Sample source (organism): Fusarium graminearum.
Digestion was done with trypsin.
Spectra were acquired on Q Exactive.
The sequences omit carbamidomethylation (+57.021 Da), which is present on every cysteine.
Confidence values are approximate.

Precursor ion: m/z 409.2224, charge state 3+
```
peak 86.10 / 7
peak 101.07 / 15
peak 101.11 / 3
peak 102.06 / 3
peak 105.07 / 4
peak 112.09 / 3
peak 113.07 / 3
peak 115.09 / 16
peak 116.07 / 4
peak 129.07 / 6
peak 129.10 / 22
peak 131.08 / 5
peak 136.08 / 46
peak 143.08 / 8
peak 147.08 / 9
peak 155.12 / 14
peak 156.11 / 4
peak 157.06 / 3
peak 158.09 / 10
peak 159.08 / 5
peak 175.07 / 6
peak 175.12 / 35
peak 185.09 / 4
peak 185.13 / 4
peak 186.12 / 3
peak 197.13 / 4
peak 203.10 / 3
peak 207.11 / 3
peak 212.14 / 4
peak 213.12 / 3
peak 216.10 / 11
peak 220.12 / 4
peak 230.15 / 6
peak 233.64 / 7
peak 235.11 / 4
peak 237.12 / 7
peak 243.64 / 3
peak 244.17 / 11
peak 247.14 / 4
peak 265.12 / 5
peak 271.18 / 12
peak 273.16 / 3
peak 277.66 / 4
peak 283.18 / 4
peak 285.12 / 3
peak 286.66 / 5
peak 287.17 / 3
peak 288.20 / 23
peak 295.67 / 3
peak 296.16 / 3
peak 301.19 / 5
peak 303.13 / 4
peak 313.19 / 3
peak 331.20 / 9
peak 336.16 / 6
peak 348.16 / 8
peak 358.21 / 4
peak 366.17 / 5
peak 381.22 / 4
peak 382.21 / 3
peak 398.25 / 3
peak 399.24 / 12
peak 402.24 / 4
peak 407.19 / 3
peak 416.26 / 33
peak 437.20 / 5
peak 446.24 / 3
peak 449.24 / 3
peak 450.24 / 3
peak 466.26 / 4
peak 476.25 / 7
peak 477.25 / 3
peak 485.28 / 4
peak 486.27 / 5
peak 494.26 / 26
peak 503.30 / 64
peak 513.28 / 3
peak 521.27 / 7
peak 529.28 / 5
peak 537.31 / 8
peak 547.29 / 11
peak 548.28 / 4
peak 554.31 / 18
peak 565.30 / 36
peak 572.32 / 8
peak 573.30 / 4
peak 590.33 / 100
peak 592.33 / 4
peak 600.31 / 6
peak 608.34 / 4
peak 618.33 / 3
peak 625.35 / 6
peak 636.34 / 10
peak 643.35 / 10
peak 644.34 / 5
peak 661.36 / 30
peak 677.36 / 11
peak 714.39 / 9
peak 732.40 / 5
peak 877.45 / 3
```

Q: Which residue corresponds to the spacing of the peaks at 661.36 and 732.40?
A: For a gap of 71.04, the match is alanine (A), with residue mass 71.04.

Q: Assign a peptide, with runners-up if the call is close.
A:
* KTTYAASSQIR - 0.99

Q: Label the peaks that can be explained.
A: {"y1": 175.12, "y2": 288.20, "y3": 416.26, "y4": 503.30, "y5": 590.33, "y5 2+": 295.67, "y6": 661.36, "y7": 732.40, "b2": 230.15, "b3": 331.20, "b4": 494.26, "b5": 565.30, "b6": 636.34, "y1-NH3": 158.09, "y2-NH3": 271.18, "y3-H2O": 398.25, "y3-NH3": 399.24, "y4-H2O": 485.28, "y4-NH3": 486.27, "y4-NH3 2+": 243.64, "y5-H2O": 572.32, "y5-NH3": 573.30, "y5-H2O 2+": 286.66, "y6-H2O": 643.35, "y6-NH3": 644.34, "y7-H2O": 714.39, "y8-H2O": 877.45, "b2-H2O": 212.14, "b2-NH3": 213.12, "b3-H2O": 313.19, "b4-H2O": 476.25, "b5-H2O": 547.29, "b6-H2O": 618.33, "a1": 101.11, "a4": 466.26, "a5": 537.31, "a6": 608.34, "int. AA-CO": 115.09, "int. AS-CO": 131.08, "int. AA": 143.08, "int. SS-CO": 147.08, "int. SS-H2O": 157.06, "int. AS": 159.08, "int. SS": 175.07, "int. TT-H2O": 185.09, "int. TT": 203.10, "int. YA-CO": 207.11, "int. SQ": 216.10, "int. YA": 235.11, "int. TY-CO": 237.12, "int. TY": 265.12, "int. SSQ-H2O": 285.12, "int. SSQ": 303.13, "int. TYA": 336.16, "int. TTY-H2O": 348.16, "int. TTY": 366.17, "int. TYAA": 407.19, "int. TTYA": 437.20, "L/I immonium": 86.10, "Q immonium": 101.07, "R-NH3 immonium": 112.09, "Y immonium": 136.08}